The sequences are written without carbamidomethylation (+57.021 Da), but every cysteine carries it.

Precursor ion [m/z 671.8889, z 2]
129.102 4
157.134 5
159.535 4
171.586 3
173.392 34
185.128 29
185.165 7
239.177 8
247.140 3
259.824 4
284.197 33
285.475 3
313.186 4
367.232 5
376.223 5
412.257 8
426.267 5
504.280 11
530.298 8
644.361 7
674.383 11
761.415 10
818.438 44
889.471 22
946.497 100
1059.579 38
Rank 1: ALVIGAGSGIGAASAK, probability 0.99
Modifications: none
Chemical formula: C58H103N17O19
Monoisotopic mass: 1341.7616 Da
Precursor mass error: +1.2 ppm
Source protein: 3-oxoacyl-[acyl-carrier-protein] reductase FabG (fabG4, A0A0D8FQT8)
Protein positions: 15-30
Species: Ferrimicrobium acidiphilum
Precursor neutral mass: 1341.763 Da
Stretches of unproven order: A1-L2, G9-I10, G11-A12, A13-K16
Fragment matches: y4 at 376.223 | y6 at 504.280 | y8 at 674.383 | y9 at 761.415 | y10 at 818.438 | y11 at 889.471 | y12 at 946.497 | y13 at 1059.579 | y13²⁺ at 530.298 | b2 at 185.128 | b3 at 284.197 | y1-H2O at 129.102 | a2 at 157.134 | internal IGAA at 313.186

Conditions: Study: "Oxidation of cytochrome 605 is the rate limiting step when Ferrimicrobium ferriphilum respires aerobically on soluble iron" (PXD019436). Species sampled: Ferrimicrobium acidiphilum DSM 19497. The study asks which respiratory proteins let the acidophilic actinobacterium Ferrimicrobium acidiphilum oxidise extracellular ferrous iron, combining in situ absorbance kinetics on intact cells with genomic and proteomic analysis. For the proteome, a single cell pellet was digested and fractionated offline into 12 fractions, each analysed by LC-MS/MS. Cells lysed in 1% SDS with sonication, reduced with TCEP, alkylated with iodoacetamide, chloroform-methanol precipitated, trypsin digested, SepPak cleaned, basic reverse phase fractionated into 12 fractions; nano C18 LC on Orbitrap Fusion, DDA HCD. Sample conditions: run type: fraction series; strain: DSM 19497; material: cells; fraction: basic reverse phase fraction 11. Digest: trypsin. Instrument: Orbitrap Fusion, HCD.